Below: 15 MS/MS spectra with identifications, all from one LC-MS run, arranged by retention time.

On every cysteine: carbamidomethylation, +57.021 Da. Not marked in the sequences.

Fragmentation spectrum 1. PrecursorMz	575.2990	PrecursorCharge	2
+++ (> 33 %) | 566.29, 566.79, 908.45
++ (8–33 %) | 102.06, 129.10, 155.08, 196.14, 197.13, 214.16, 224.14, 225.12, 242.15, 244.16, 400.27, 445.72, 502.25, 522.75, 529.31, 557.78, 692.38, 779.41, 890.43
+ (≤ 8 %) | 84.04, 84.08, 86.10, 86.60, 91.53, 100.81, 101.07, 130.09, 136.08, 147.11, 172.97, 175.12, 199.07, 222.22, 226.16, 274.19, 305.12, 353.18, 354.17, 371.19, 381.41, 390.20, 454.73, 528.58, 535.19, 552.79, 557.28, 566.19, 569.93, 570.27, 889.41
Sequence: QLESYERPK
Probability: 99%
Chemical formula: C50H80N14O17 | Explained intensity: 80% | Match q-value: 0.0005 | Organism: Psylliodes chrysocephalus
Identified fragments: 566.79 prec-NH3++ | 566.29 prec-H2O++ | 908.45 y7 | 779.41 y6 | 214.16 a2 | 244.16 y2 | 692.38 y5 | 242.15 b2 | 502.25 b8++ | 529.31 y4 | 102.06 imm(E) | 890.43 y7-H2O | 225.12 b2-NH3 | 129.10 y1-H2O | 445.72 y7-H2O++ | 224.14 b2-H2O | 400.27 y3 | 390.20 y6++ | 454.73 y7++ | 101.07 a1 | 86.10 imm(L/I) | 84.08 imm(K-NH3) | 371.19 b3 | 84.04 imm(E-H2O) | 136.08 imm(Y) | 353.18 b3-H2O | 147.11 y1 | 354.17 b3-NH3 | 226.16 y2-H2O | 130.09 y1-NH3 | 889.41 b7-NH3

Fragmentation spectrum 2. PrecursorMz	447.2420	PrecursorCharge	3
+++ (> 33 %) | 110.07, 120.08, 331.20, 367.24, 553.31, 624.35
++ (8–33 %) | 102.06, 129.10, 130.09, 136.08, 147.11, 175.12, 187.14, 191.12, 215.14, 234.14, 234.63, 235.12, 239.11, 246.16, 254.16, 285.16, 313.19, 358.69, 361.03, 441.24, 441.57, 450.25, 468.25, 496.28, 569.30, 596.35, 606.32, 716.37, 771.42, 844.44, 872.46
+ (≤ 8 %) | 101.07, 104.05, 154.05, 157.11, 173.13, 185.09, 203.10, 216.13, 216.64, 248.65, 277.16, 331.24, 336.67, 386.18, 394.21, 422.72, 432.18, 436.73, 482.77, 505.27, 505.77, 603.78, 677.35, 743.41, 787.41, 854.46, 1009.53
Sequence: RPLEGAFTHPSK
Probability: 99%
Chemical formula: C60H94N18O17 | Explained intensity: 86% | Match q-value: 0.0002 | Organism: Psylliodes chrysocephalus
Identified fragments: 331.20 y3 | 120.08 imm(F) | 553.31 b5 | 110.07 imm(H) | 624.35 b6 | 367.24 b3 | 129.10 y1-H2O | 569.30 y5 | 716.37 y6 | 441.57 prec-NH3+++ | 358.69 y6++ | 147.11 y1 | 596.35 a6 | 872.46 b8 | 450.25 y4-H2O | 234.14 y2 | 102.06 imm(E) | 441.24 prec-H2O+++ | 468.25 y4 | 130.09 y1-NH3 | 254.16 b2 | 771.42 b7 | 175.12 b3-H2O++ | 234.63 y4++ | 496.28 b4 | 313.19 y3-H2O | 235.12 internal HP | 844.44 y8 | 239.11 internal TH | 285.16 y5++ | 386.18 internal FTH | 854.46 b8-H2O | 185.09 internal PS | 505.77 b9++ isotope | 394.21 y7++ | 277.16 b5++ | 1009.53 b9 | 422.72 y8++ | 505.27 b9++ | 436.73 b8++ | 248.65 b4++ | 216.13 y2-H2O | 787.41 y7

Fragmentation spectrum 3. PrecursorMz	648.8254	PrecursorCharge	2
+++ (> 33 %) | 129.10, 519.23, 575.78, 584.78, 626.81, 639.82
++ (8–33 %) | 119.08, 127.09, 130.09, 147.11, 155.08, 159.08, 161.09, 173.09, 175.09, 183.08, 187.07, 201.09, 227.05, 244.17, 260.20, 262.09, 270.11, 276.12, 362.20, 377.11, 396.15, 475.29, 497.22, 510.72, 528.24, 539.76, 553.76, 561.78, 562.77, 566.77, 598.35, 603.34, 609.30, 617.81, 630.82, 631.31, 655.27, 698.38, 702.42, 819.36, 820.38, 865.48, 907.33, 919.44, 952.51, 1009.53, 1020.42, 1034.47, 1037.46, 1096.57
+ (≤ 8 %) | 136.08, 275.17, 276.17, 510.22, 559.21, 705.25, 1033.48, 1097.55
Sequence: EASGSYVQISQK
Probability: 99%
Chemical formula: C55H89N15O21 | Explained intensity: 35% | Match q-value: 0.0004 | Organism: Psylliodes chrysocephalus
Identified fragments: 639.82 prec-H2O++ | 129.10 y1-H2O | 362.20 y3 | 173.09 a2 | 147.11 y1 | 702.42 y6 | 603.34 y5 | 1096.57 y10 | 865.48 y7 | 475.29 y4 | 183.08 b2-H2O | 201.09 b2 | 952.51 y8 | 1009.53 y9 | 270.11 b3-H2O | 130.09 y1-NH3 | 136.08 imm(Y) | 275.17 y2

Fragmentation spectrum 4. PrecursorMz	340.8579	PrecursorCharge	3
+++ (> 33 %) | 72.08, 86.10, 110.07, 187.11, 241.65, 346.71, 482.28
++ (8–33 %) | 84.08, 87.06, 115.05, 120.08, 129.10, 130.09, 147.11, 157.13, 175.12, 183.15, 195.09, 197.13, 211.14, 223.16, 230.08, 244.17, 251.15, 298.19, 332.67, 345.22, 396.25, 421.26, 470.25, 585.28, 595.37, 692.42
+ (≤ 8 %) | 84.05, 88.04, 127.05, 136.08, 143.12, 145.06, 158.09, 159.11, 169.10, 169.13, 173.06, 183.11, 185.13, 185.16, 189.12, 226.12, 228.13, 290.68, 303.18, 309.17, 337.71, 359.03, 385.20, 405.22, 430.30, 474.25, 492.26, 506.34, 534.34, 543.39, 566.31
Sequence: GGDVPLHGLR
Probability: 99%
Chemical formula: C44H73N15O13 | Explained intensity: 65% | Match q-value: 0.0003 | Organism: Psylliodes chrysocephalus
Identified fragments: 346.71 y6++ | 86.10 imm(L/I) | 110.07 imm(H) | 72.08 imm(V) | 241.65 y4++ | 482.28 y4 | 115.05 b2 | 87.06 a2 | 183.15 internal PL-CO | 692.42 y6 | 345.22 y3 | 251.15 internal LH | 396.25 y7++ | 175.12 y1 | 230.08 b3 | 595.37 y5 | 197.13 internal VP | 298.19 y5++ | 195.09 internal HG | 223.16 internal LH-CO | 421.26 internal LHGL | 211.14 internal PL | 88.04 imm(D) | 405.22 internal PLHG | 169.13 internal VP-CO | 173.06 internal GD | 158.09 y1-NH3 | 145.06 internal GD-CO

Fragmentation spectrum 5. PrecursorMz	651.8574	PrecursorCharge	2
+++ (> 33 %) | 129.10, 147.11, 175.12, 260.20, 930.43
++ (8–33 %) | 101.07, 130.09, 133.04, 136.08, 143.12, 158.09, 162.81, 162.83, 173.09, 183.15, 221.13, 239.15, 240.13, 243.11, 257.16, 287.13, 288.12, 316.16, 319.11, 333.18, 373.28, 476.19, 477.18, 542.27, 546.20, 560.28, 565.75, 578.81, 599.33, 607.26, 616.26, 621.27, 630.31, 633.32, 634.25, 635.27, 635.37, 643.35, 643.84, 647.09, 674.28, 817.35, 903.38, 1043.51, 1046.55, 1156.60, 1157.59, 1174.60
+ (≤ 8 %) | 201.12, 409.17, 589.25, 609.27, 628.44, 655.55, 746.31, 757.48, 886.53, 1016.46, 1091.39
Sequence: KQCEEAALILK
Probability: 99%
Chemical formula: C56H99N15O18S | Explained intensity: 49% | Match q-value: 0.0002 | Organism: Psylliodes chrysocephalus
Identified fragments: 129.10 y1-H2O | 147.11 y1 | 260.20 y2 | 930.43 b8 | 1046.55 y9 | 1043.51 b9 | 817.35 b7 | 133.04 imm(C(cam)) | 130.09 y1-NH3 | 643.35 prec-NH3++ | 240.13 b2-NH3 | 578.81 b10++ | 373.28 y3 | 1174.60 y10 | 1157.59 y10-NH3 | 239.15 b2-H2O | 257.16 b2 | 101.07 imm(Q) | 1156.60 b10 | 886.53 y8 | 746.31 b6 | 757.48 y7 | 409.17 b7++ | 628.44 y6

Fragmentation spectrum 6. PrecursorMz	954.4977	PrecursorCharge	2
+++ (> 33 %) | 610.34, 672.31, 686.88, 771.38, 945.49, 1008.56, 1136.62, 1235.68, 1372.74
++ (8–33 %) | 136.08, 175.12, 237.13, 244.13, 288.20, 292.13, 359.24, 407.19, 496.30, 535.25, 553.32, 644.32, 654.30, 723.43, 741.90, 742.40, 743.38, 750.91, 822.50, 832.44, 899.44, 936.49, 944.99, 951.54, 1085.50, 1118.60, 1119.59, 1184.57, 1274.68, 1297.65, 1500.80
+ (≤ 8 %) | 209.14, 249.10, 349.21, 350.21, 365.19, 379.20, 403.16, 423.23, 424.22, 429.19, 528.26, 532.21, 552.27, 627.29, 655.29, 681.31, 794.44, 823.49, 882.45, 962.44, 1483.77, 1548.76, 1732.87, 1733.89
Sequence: SGVYQHVEGEVLGGHAIR
Probability: 90%
Chemical formula: C83H130N26O26 | Explained intensity: 54% | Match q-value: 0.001 | Organism: Psylliodes chrysocephalus
Identified fragments: 1008.56 y10 | 771.38 b7 | 672.31 b6 | 945.49 prec-H2O++ | 610.34 y6 | 244.13 b3 | 644.32 a6 | 723.43 y7 | 175.12 y1 | 742.40 y14-H2O++ | 822.50 y8 | 743.38 a7 | 1119.59 y11-H2O | 292.13 internal YQ | 136.08 imm(Y) | 407.19 b4 | 359.24 y3 | 535.25 b5 | 553.32 y5 | 951.54 y9 | 237.13 internal HV | 654.30 b6-H2O | 496.30 y4 | 288.20 y2 | 429.19 internal YQH | 365.19 internal QHV | 528.26 internal VYQH | 209.14 internal HV-CO | 379.20 a4 | 1483.77 y14-H2O

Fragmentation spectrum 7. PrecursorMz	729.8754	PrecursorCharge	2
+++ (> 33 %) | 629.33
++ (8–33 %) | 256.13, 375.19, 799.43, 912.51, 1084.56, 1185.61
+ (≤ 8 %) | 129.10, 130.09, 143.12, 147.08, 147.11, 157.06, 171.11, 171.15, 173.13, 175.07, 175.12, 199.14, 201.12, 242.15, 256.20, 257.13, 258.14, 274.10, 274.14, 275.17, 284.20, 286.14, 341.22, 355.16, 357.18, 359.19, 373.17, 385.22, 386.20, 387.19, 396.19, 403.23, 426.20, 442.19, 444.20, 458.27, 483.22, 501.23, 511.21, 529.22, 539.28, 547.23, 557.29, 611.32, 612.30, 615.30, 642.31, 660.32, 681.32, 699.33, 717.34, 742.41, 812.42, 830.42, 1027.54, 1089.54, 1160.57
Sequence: SSVTGDLGIPEQQK
Probability: 99%
Chemical formula: C61H103N17O24 | Explained intensity: 87% | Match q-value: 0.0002 | Organism: Psylliodes chrysocephalus
Identified fragments: 629.33 y5 | 799.43 y7 | 256.13 b3-H2O | 1084.56 y10 | 1185.61 y11 | 912.51 y8 | 375.19 b4 | 274.10 internal TGD | 742.41 y6 | 175.07 b2 | 483.22 internal PEQQ | 355.16 internal PEQ | 1027.54 y9 | 201.12 internal VT | 274.14 b3 | 612.30 y5-NH3 | 717.34 b8 | 699.33 b8-H2O | 386.20 y3-NH3 | 357.18 b4-H2O | 403.23 y3 | 147.11 y1 | 275.17 y2 | 642.31 b7-H2O | 547.23 b6 | 129.10 y1-H2O | 529.22 b6-H2O | 611.32 y5-H2O | 258.14 y2-NH3 | 385.22 y3-H2O | 387.19 internal TGDL | 812.42 b9-H2O | 373.17 internal VTGD | 147.08 a2 | 830.42 b9 | 284.20 internal LGI | 173.13 internal VT-CO | 130.09 y1-NH3 | 157.06 b2-H2O | 660.32 b7 | 171.11 internal LG | 286.14 internal GDL | 143.12 internal LG-CO

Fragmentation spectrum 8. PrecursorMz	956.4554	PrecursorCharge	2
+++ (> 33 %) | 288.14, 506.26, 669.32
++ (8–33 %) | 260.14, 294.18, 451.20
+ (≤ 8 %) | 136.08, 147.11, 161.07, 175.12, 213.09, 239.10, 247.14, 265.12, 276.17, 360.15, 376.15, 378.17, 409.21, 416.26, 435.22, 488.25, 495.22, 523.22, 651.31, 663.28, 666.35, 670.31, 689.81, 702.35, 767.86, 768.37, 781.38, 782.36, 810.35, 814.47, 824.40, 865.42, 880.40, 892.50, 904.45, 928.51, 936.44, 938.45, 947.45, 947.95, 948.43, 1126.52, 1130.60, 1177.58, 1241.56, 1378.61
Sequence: YTLGVHDNFYGNDQLR
Probability: 90%
Chemical formula: C85H122N24O27 | Explained intensity: 15% | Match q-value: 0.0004 | Organism: Psylliodes chrysocephalus
Identified fragments: 689.81 y11++ | 947.95 prec-NH3++ | 1378.61 y11 | 1241.56 y10 | 768.37 b7-H2O | 824.40 y14++ | 947.45 prec-H2O++ | 767.86 y13++ | 1126.52 y9 | 702.35 y6 | 416.26 y3 | 136.08 imm(Y) | 175.12 y1 | 865.42 y7 | 265.12 b2 | 435.22 b4

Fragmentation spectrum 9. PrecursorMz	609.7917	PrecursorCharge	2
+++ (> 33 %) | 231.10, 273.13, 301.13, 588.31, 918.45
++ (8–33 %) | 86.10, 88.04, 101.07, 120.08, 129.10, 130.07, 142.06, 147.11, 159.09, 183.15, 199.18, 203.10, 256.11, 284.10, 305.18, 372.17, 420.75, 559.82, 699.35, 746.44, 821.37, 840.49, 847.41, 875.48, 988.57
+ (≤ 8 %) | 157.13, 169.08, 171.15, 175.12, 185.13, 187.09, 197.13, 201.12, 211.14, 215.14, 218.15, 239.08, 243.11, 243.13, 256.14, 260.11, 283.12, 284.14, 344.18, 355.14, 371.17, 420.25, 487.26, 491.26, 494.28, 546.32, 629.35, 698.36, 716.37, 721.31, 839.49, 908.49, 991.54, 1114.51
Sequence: NWAMQPWSAK
Probability: 99%
Chemical formula: C56H79N15O14S | Explained intensity: 53% | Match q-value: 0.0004 | Organism: Psylliodes chrysocephalus
Identified fragments: 273.13 a2 | 588.31 y5 | 918.45 y8 | 301.13 b2 | 372.17 b3 | 159.09 imm(W) | 847.41 y7 | 284.10 b2-NH3 | 305.18 y3 | 699.35 y6-NH3 | 147.11 y1 | 101.07 imm(Q) | 129.10 y1-H2O | 371.17 internal PWS | 283.12 b2-H2O | 698.36 y6-H2O | 716.37 y6 | 218.15 y2 | 284.14 internal PW | 260.11 internal MQ | 256.14 internal PW-CO | 201.12 y2-NH3 | 491.26 y4

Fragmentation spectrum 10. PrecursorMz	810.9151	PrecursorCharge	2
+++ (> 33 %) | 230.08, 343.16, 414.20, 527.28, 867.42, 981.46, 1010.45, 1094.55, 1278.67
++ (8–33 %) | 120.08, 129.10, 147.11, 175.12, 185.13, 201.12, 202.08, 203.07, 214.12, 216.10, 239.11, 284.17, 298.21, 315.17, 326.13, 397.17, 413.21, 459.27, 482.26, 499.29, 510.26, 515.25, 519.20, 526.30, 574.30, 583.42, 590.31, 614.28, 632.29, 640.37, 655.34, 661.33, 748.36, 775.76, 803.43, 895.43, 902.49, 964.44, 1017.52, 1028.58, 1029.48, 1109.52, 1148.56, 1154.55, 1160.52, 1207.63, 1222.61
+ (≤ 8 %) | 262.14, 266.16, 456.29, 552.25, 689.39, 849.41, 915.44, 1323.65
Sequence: NDIALLNPDEIEHK
Probability: 99%
Chemical formula: C70H113N19O25 | Explained intensity: 60% | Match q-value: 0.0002 | Organism: Psylliodes chrysocephalus
Identified fragments: 343.16 b3 | 867.42 y7 | 414.20 b4 | 230.08 b2 | 981.46 y8 | 1094.55 y9 | 1278.67 y11 | 527.28 b5 | 1207.63 y10 | 129.10 y1-H2O | 284.17 y2 | 315.17 a3 | 397.17 b4-NH3 | 655.34 y5 | 499.29 a5 | 510.26 b5-NH3 | 202.08 a2 | 413.21 y3 | 185.13 internal IA | 326.13 b3-NH3 | 298.21 internal IAL | 964.44 y8-NH3 | 526.30 y4 | 147.11 y1 | 640.37 b6 | 266.16 y2-H2O | 849.41 y7-H2O

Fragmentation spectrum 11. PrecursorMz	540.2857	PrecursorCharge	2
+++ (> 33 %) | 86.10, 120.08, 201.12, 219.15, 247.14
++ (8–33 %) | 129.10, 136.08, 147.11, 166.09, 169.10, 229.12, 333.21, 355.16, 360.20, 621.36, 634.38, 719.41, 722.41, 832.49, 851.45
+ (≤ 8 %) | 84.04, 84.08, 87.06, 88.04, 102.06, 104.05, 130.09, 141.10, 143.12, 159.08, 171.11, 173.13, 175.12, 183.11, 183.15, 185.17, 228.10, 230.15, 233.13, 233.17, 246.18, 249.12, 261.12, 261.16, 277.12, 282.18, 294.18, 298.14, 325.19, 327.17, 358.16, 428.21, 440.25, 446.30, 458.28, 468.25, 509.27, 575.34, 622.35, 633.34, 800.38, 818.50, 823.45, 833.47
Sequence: DLEFELSVK
Probability: 99%
Chemical formula: C49H78N10O17 | Explained intensity: 51% | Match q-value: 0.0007 | Organism: Psylliodes chrysocephalus
Identified fragments: 201.12 a2 | 86.10 imm(L/I) | 120.08 imm(F) | 229.12 b2 | 851.45 y7 | 722.41 y6 | 147.11 y1 | 129.10 y1-H2O | 333.21 y3 | 102.06 imm(E) | 130.09 y1-NH3 | 446.30 y4 | 358.16 b3 | 575.34 y5 | 84.08 imm(K-NH3) | 84.04 imm(E-H2O) | 249.12 internal EF-CO | 246.18 y2 | 277.12 internal EF | 88.04 a1
Likely interfering peptide: FVIPINTFK (2+), giving 247.14 b2 | 294.18 y2 | 509.27 y4 | 622.35 y5 | 719.41 y6 | 832.49 y7

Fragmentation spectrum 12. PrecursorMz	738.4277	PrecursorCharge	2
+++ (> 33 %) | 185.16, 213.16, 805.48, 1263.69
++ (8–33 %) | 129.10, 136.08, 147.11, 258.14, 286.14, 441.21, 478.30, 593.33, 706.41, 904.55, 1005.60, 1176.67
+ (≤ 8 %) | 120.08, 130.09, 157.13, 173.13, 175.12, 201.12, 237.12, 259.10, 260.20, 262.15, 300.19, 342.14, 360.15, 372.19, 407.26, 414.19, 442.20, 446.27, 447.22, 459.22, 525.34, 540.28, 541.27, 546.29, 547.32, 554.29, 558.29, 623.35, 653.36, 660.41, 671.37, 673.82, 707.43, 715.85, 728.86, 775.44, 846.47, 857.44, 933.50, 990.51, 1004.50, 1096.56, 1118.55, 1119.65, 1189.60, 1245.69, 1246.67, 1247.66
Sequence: VISGNTVVIDAFIK
Probability: 99%
Chemical formula: C68H114N16O20 | Explained intensity: 71% | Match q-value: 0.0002 | Organism: Psylliodes chrysocephalus
Identified fragments: 185.16 a2 | 1263.69 y12 | 213.16 b2 | 805.48 y7 | 129.10 y1-H2O | 706.41 y6 | 904.55 y8 | 478.30 y4 | 593.33 y5 | 1005.60 y9 | 258.14 internal ISG | 1176.67 y11 | 147.11 y1 | 1246.67 y12-NH3 | 360.15 internal SGNT | 201.12 internal IS | 300.19 b3 | 407.26 y3 | 260.20 y2 | 259.10 internal SGN | 1119.65 y10 | 130.09 y1-NH3 | 120.08 imm(F) | 1245.69 y12-H2O | 173.13 internal IS-CO | 447.22 internal IDAF | 671.37 b7 | 623.35 y12-H2O++ | 653.36 b7-H2O | 554.29 b6-H2O
Likely interfering peptide: SSGSAGGADVSIEYSADLTALSR (3+), giving 175.12 y1 | 262.15 y2 | 446.27 y4 | 547.32 y5 | 660.41 y6 | 775.44 y7 | 846.47 y8 | 933.50 y9 | 1096.56 y10

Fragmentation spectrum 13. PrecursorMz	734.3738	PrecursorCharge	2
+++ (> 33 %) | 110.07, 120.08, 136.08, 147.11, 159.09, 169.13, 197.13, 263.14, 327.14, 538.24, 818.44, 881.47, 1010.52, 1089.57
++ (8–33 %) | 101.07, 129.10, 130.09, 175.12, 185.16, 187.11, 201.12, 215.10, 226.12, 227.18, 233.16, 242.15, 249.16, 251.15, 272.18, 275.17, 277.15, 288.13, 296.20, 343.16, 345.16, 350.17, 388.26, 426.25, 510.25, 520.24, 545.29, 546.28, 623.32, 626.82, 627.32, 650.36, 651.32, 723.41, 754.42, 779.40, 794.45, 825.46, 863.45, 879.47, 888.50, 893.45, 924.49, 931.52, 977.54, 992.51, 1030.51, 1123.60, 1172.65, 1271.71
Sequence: GTWLESASTFLQK
Probability: 90%
Chemical formula: C67H102N16O21 | Explained intensity: 30% | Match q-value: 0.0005 | Organism: Psylliodes chrysocephalus
Identified fragments: 159.09 imm(W) | 1010.52 y9 | 327.14 b3-H2O | 120.08 imm(F) | 147.11 y1 | 881.47 y8 | 129.10 y1-H2O | 345.16 b3 | 1123.60 y10 | 992.51 y9-H2O | 130.09 y1-NH3 | 723.41 y6 | 794.45 y7 | 388.26 y3 | 101.07 imm(Q) | 275.17 y2

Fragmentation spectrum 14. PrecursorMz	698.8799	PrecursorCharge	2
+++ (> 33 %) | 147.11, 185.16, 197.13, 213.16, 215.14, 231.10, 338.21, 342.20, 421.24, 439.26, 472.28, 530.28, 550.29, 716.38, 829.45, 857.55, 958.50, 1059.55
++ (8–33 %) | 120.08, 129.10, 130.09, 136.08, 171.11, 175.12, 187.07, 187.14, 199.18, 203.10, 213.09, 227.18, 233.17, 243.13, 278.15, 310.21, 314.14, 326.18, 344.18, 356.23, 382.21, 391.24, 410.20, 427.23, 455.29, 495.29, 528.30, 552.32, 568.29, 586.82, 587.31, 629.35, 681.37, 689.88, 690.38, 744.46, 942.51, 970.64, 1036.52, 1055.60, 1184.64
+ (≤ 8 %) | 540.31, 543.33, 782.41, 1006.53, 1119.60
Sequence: (pyro)-QILTEISTHLMK
Probability: 99%
Chemical formula: C62H105N15O19S | Explained intensity: 61% | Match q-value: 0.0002 | Organism: Psylliodes chrysocephalus
Identified fragments: 829.45 y7 | 716.38 y6 | 421.24 b4-H2O | 958.50 y8 | 439.26 b4 | 1059.55 y9 | 338.21 b3 | 215.14 internal LT | 197.13 a2 | 550.29 b5-H2O | 147.11 y1 | 231.10 internal TE | 530.28 y9++ | 243.13 internal EI | 278.15 y2 | 213.09 internal TE-H2O | 187.14 internal LT-CO | 129.10 y1-H2O | 528.30 y4 | 629.35 y5 | 568.29 b5 | 586.82 y10++ | 130.09 y1-NH3 | 391.24 y3 | 344.18 internal LTE | 310.21 a3 | 203.10 internal TE-CO | 199.18 internal IL-CO | 689.88 prec-H2O++ | 227.18 internal IL | 1119.60 b10

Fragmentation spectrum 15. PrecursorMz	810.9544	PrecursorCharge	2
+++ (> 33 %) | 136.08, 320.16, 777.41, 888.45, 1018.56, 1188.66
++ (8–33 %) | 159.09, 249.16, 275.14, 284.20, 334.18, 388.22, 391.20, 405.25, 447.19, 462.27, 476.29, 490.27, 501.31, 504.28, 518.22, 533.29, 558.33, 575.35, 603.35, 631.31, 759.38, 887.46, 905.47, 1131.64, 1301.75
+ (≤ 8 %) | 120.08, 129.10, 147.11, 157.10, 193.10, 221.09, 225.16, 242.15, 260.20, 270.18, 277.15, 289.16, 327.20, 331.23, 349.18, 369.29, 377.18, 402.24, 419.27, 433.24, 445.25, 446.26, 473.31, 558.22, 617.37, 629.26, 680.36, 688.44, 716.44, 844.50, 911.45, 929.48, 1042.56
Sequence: VGYLGLIQPFSDAIK
Probability: 99%
Chemical formula: C77H121N17O21 | Explained intensity: 82% | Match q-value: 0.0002 | Organism: Psylliodes chrysocephalus
Identified fragments: 777.41 y7 | 136.08 imm(Y) | 320.16 b3 | 1188.66 y11 | 1018.56 y9 | 888.45 y8-NH3 | 905.47 y8 | 603.35 b6 | 405.25 a4 | 575.35 a6 | 1131.64 y10 | 391.20 internal GYLG | 490.27 b5 | 462.27 a5 | 887.46 y8-H2O | 284.20 internal LGL | 334.18 internal GYL | 1301.75 y12 | 518.22 internal PFSDA | 631.31 internal PFSDAI | 533.29 y5 | 447.19 internal PFSD | 249.16 internal YL-CO | 446.26 y4 | 147.11 y1 | 242.15 internal IQ | 331.23 y3 | 221.09 internal GY | 277.15 internal YL | 433.24 b4 | 120.08 imm(F) | 688.44 a7 | 716.44 b7 | 680.36 y6 | 129.10 a2 | 193.10 internal GY-CO | 844.50 b8 | 260.20 y2 | 157.10 b2

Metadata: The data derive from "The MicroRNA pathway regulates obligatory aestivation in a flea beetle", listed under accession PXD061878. The material is from Psylliodes chrysocephalus. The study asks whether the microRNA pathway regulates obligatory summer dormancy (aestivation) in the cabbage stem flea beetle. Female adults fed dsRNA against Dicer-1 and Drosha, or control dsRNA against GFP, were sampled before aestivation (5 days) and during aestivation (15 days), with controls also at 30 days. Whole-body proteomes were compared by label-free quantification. Recorded for this sample: material: whole body, adult females (pool of 4). Proteins were proteolysed with trypsin. The mass spectrometer used was Q Exactive, with HCD as the fragmentation method.